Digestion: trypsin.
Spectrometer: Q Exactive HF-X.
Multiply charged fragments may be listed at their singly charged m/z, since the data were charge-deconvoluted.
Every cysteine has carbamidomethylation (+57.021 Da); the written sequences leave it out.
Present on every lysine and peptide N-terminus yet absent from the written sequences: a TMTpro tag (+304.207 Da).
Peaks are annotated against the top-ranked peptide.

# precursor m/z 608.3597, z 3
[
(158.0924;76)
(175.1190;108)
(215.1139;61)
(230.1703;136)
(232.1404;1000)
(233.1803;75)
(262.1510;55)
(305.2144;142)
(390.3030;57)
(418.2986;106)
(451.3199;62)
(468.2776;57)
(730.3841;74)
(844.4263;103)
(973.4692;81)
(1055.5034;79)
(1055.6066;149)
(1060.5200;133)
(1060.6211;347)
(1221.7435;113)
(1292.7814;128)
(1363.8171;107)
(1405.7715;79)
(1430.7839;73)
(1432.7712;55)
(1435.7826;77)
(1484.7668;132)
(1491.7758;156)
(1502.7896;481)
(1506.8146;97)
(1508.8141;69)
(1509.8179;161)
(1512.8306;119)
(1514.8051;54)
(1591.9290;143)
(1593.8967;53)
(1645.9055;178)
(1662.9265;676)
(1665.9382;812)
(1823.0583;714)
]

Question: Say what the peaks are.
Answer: 175.1190 y1, 232.1404 y2, 730.3841 y8, 844.4263 y9, 973.4692 y10, 1405.7715 y11, 418.2986 b1, 1221.7435 b6, 1292.7814 b7, 1363.8171 b8, 1591.9290 b10, 158.0924 y1-NH3, 215.1139 y2-NH3, 390.3030 a1, 1823.0583 p, 305.2144 intact tag

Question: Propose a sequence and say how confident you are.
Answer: IKENGAAALDGR (prob. 0.99)

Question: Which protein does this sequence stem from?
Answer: Synaptojanin-2-binding protein (SYNJ2BP, A0A9F2NR22), residues 47 to 58.

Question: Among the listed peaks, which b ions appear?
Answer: b1, b6, b7, b8 and b10.